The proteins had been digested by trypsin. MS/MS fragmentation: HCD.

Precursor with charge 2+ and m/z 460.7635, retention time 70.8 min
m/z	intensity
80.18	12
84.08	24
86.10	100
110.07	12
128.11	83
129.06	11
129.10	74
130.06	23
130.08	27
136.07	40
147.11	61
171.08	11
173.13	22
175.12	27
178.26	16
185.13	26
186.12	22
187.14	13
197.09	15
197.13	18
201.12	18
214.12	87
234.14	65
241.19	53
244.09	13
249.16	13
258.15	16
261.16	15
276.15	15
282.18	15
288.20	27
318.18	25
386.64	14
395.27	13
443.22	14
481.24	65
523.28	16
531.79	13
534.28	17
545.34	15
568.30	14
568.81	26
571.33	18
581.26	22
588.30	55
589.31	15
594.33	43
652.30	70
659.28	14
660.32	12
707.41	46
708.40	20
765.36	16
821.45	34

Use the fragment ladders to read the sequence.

Taking the precursor at m/z 460.7635 with its charge of 2+, we get a neutral mass of 919.512 Da.

We read the y series from the C-terminus, starting from water plus a proton (19.018):
y1 147.11: +128.09 = K
y2 261.16: +114.05 = N
y3 318.18: +57.02 = G
y4 481.24: +163.06 = Y
y5 594.33: +113.09 = L/I
y6 707.41: +113.08 = L/I
y7 821.45: +114.04 = N
Gap from the last y ion to MH+: 99.07 = V

The matched peptide is VNLLYGNK, calculated mass 919.513 Da. The ladders do not distinguish L from I.

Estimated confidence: 99%
Peak identities: imm(K-17) = 84.08; imm(L/I) = 86.10; y1-18 = 129.10; y1-17 = 130.08; imm(Y) = 136.07; y1 = 147.11; a2 = 186.12; b2-17 = 197.09; b2 = 214.12; y2 = 261.16; y3 = 318.18; y4 = 481.24; y5 = 594.33; y6 = 707.41; y7 = 821.45